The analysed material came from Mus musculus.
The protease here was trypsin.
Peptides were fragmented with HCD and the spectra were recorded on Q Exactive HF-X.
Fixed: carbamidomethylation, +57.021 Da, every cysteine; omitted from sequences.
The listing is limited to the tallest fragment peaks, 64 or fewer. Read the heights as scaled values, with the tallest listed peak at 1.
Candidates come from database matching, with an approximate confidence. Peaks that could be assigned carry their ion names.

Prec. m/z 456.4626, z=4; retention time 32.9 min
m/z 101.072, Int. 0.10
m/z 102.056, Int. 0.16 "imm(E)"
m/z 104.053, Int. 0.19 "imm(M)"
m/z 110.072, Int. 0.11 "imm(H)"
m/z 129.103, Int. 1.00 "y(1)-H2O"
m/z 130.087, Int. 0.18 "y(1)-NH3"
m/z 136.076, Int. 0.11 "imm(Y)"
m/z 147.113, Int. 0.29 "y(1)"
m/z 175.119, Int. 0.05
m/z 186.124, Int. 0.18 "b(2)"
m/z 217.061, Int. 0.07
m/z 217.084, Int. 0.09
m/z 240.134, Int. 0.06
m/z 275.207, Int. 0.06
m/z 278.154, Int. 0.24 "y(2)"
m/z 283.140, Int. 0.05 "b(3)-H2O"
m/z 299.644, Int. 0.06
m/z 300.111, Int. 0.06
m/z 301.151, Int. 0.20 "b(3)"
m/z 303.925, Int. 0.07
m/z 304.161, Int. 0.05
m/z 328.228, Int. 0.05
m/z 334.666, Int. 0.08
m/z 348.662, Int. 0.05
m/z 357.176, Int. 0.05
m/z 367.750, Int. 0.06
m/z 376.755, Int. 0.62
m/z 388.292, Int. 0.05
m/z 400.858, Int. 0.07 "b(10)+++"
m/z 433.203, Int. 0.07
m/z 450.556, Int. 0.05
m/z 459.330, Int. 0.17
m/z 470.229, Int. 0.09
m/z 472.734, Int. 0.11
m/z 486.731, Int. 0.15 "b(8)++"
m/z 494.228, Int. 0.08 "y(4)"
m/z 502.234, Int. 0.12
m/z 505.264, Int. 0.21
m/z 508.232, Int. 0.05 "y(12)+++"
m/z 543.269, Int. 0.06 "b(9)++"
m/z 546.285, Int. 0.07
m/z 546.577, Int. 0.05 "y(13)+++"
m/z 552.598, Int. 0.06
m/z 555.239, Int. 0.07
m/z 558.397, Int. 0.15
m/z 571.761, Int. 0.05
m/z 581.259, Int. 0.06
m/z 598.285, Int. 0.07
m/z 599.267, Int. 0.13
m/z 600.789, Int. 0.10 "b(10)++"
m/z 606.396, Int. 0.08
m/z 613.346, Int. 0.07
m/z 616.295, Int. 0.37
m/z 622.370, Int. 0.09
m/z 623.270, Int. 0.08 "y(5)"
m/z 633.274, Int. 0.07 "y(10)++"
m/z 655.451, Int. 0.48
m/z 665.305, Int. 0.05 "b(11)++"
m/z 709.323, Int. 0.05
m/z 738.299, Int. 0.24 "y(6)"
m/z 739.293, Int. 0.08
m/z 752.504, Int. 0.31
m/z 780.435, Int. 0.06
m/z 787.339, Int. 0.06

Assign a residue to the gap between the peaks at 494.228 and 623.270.
That is a gap of 129.042, so it matches glutamate (E) (residue mass 129.043).

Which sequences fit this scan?
GKDEKYNHIDESEMK 99%
Another precursor seems to contribute: KEETQPPVALKK, 3+, precursor 456.60. Ions: 275.21 -> y(2), 388.29 -> y(3), 459.33 -> y(4), 558.40 -> y(5), 616.30 -> b(5), 655.45 -> y(6), 752.50 -> y(7)